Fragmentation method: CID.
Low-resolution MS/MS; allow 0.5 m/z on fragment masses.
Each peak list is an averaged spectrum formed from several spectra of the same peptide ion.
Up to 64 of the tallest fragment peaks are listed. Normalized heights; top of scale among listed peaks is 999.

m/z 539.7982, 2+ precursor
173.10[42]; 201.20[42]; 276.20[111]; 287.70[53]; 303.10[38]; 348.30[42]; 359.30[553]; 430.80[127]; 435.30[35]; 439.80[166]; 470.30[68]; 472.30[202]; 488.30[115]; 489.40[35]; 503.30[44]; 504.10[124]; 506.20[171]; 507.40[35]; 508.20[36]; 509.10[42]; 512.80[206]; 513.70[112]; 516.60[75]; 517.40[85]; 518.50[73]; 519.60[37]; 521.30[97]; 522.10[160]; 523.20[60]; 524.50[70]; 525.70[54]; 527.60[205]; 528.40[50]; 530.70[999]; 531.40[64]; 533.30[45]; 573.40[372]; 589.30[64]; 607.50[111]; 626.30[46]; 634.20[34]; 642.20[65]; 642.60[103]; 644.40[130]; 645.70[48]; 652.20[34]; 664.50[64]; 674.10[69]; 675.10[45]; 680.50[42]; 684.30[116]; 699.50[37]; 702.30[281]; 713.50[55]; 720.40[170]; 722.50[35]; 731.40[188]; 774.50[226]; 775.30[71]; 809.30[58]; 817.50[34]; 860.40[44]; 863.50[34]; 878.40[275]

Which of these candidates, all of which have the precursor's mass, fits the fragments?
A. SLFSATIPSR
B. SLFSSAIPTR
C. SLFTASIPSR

Final answer: A, SLFSATIPSR. The number of matched b and y ions is 14 for A, 9 for B and 10 for C.

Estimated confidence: near certain
Assignments: 173.10 -> a2 | 201.20 -> b2 | 348.30 -> b3 | 359.30 -> y3 | 435.30 -> b4 | 439.80 -> y8^2 | 472.30 -> y4 | 488.30 -> b5-H2O | 489.40 -> b5-H2O 13C | 506.20 -> b5 | 507.40 -> b5 13C | 530.70 -> precursor-H2O^2 | 573.40 -> y5 | 589.30 -> b6-H2O | 607.50 -> b6 | 626.30 -> y6-H2O | 644.40 -> y6 | 702.30 -> b7-H2O | 713.50 -> y7-H2O | 720.40 -> b7 | 731.40 -> y7 | 817.50 -> b8 | 860.40 -> y8-H2O | 878.40 -> y8